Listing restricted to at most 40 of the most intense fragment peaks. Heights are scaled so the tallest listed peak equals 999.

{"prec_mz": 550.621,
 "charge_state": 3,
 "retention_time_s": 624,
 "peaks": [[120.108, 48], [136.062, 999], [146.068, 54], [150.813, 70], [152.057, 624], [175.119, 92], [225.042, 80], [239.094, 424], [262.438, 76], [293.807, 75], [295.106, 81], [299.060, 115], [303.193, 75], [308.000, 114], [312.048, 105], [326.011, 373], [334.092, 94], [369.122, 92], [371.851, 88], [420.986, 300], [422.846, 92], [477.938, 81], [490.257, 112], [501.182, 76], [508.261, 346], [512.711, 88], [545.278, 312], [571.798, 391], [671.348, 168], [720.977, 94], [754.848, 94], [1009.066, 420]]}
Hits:
  RVHDVTRDPNGVER	60%
Measured neutral mass: 1648.841 Da
Peak labels:
175.119,y(1)
490.257,b(8)²⁺
508.261,b(4)
571.798,y(10)²⁺
671.348,y(6)

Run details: The material is from Caulobacter vibrioides NA1000. Cells lysed by pressure disruption, TCA/acetone protein precipitation, Lys-C/trypsin digestion, SCX fractionation, Fe-IMAC phosphopeptide enrichment; nano-LC C18 reversed phase, Q Exactive data-dependent MS/MS, positive mode. Sample details: strain: NA1000; material: cells; genotype: wild type; time: exponential phase; medium: PYE; extract: SCX fraction, IMAC phosphopeptide enrichment. Protease for the digest: trypsin. Instrument and fragmentation method: Q Exactive, HCD.